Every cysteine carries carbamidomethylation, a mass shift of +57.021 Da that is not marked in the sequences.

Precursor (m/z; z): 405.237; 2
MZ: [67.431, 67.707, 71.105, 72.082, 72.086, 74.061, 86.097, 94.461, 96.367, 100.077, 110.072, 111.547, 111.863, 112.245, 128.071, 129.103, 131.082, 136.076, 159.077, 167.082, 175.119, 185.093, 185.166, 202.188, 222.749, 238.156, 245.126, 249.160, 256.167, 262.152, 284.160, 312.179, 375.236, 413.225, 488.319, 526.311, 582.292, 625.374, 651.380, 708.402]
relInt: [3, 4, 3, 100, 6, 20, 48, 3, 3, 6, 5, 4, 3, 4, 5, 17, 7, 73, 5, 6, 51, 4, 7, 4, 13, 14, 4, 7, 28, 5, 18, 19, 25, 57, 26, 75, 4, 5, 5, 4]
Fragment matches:
175.119 y1 +R
312.179 y2 +H
413.225 y3 +T
526.311 y4 +I
625.374 y5 +V
128.071 b1 +(fo)-V
185.093 b2 +G
284.160 b3 +V
167.082 b2-H2O
100.077 a1
256.167 a3
72.082 imm V
74.061 imm T
86.097 imm L/I
110.072 imm H
First choice: (fo)-VGVITHR
Confidence: very likely, 90%
Competing matches: none
Modifications: formylation on the N-terminus
Monoisotopic mass: 808.4555 Da
Matched intensity: 64%
Bonds covered: 6 of 6
Protein: 40S ribosomal protein S4 (SMACR_05267, A0A8S9A292)
Stretches of unproven order: none

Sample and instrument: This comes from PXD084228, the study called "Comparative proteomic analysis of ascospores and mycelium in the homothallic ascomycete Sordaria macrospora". The sample is from Sordaria macrospora. Conditions of this sample: genotype: wild type; medium: SWG medium. The peptides result from digestion with trypsin. For these measurements the instrument was Q Exactive HF and fragmentation was done by HCD.